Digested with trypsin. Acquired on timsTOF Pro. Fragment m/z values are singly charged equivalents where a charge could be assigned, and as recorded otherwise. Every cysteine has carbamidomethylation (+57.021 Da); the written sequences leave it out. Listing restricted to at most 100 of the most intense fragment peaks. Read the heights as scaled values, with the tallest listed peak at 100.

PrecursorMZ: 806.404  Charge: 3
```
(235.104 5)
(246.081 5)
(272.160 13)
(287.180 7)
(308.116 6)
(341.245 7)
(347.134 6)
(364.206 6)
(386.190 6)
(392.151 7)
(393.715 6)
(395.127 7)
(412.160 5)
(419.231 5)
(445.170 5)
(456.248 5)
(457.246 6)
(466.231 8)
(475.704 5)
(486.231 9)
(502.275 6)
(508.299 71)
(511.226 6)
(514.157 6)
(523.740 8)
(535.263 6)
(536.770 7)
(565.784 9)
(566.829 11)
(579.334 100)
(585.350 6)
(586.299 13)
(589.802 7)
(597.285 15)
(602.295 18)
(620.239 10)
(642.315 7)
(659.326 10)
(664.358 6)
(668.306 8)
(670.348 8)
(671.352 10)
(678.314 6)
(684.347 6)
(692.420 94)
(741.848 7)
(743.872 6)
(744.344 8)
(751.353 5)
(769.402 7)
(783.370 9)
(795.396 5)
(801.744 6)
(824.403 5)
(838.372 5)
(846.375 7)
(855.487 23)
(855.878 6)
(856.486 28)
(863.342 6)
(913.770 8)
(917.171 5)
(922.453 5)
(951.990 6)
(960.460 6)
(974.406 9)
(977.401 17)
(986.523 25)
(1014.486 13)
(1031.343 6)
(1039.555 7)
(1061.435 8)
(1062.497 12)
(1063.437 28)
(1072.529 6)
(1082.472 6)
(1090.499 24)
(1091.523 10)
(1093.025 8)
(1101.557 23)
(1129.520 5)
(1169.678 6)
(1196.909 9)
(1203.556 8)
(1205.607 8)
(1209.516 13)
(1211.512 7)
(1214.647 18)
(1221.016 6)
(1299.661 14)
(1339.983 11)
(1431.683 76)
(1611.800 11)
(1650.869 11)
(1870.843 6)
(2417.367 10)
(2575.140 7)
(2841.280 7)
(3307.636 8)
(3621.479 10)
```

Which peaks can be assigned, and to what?
DNLL internal = 456.248, y4 = 508.299, y5 = 579.334, b10²⁺ = 602.295, b5 = 620.239, y11²⁺ = 664.358, y6 = 692.420, y13-NH3²⁺ = 769.402, y7 = 855.487, b8 = 977.401, y8 = 986.523, a9 = 1062.497, b18²⁺ = 1072.529, b9 = 1090.499, y9 = 1101.557, b10 = 1203.556, y10 = 1214.647, b12 = 1431.683

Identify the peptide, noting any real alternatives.
MLDEMKDNLLLDMYLAPHVR
ID confidence: high, 99%

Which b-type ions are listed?
b5, b8, b9, b10, b12 and b18.

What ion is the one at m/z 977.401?
You are looking at b8 at m/z 977.401, which corresponds to the first 8 residues (MLDEMKDN), charge 1+.